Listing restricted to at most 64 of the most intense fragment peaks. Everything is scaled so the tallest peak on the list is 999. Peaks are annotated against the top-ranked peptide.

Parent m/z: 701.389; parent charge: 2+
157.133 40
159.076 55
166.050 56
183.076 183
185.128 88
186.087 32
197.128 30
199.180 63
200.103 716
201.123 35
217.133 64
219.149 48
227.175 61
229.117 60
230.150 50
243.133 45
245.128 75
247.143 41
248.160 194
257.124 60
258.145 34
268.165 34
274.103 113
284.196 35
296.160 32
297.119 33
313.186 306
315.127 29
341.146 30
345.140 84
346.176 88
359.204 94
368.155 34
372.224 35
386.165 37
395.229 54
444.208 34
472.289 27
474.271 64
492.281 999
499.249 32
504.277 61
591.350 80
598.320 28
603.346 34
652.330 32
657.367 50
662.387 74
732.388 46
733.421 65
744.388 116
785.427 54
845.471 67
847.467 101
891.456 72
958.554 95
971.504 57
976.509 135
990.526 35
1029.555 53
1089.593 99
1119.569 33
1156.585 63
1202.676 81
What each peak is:
248.160 y2 +TK
395.229 y3 +F
492.281 y4 +P
591.350 y5 +V
662.387 y6 +A
733.421 y7 +A
847.467 y8 +N
976.509 y9 +E
1089.593 y10 +L
1202.676 y11 +L
200.103 b2 +AQ
313.186 b3 +L
230.150 y2-H2O
474.271 y4-H2O
183.076 b2-NH3
296.160 b3-NH3
652.330 b6-NH3
990.526 b10-NH3
186.087 internal-NA
197.128 internal-VP
199.180 internal-LL-CO
217.133 internal-PF-CO
227.175 internal-LL
243.133 internal-LE
245.128 internal-PF
257.124 internal-NAA
268.165 internal-AVP
297.119 internal-ENA-H2O
315.127 internal-ENA
346.176 internal-PFT
386.165 internal-ENAA
Best candidate: AQLLENAAVPFTK, probability 0.99
Calculated mass: 1400.7664 Da | Bond coverage: 10 of 12 | Source protein: Nucleoside triphosphate pyrophosphatase (SPO3892, Q5LLN0) | Residues: 15-27 | Species: Ruegeria pomeroyi | Stretches of unproven order: A1-Q2, T12-K13
Probably co-isolated: IAVEVFPNESLGK, charge 2, m/z 701.88; its peaks: b2 185.128, b3 284.196, y7 744.388, y8 891.456, y10 1119.569

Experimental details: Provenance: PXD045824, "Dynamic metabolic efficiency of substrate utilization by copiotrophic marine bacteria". The study's record names Alteromonas macleodii and Ruegeria pomeroyi DSS-3. Sample details: strain: DSS-3; material: cells; medium: acetate. Cleaved with trypsin. The peptides were measured on Orbitrap Fusion.